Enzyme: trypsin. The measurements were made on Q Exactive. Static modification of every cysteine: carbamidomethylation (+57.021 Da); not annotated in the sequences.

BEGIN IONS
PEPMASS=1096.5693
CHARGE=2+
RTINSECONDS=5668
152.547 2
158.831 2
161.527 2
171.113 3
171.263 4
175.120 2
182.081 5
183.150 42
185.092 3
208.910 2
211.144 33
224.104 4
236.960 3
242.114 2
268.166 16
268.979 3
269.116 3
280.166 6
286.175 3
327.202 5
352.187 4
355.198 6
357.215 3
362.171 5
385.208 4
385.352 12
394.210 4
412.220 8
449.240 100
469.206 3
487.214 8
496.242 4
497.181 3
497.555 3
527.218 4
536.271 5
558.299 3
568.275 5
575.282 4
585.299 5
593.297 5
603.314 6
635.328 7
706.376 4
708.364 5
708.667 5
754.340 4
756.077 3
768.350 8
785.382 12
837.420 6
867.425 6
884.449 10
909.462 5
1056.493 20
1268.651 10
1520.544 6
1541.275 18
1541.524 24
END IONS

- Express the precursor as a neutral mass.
  The m/z less the proton mass (1.00728), all multiplied by 2, is 2191.124 Da.

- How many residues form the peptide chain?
  22 residues long.

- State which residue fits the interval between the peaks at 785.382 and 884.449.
  The spacing comes out at 99.067. That corresponds to valine (V), residue mass 99.068.

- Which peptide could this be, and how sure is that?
  LGNSDVAQVGDIVFAIGSPLGY, probability 0.99

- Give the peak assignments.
  b2 171.113, y1 182.081, PL-CO internal 183.150, SP internal 185.092, PL internal 211.144, GSP-H2O internal 224.104, GSP internal 242.114, PLG internal 268.166, y3 352.187, IGSP internal 355.198, VGDI internal 385.208, y4 449.240, b5-H2O 469.206, b5 487.214, y5 536.271, b6-H2O 568.275, y6-H2O 575.282, y6 593.297, y7 706.376, b8-NH3 768.350, b8 785.382, b9-NH3 867.425, b9 884.449, b11 1056.493, b13 1268.651

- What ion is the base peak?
  m/z 449.240 is identified as y4, representing the last 4 residues (PLGY), charge 1+.

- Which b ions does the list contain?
  b2, b5, b8, b9, b11 and b13.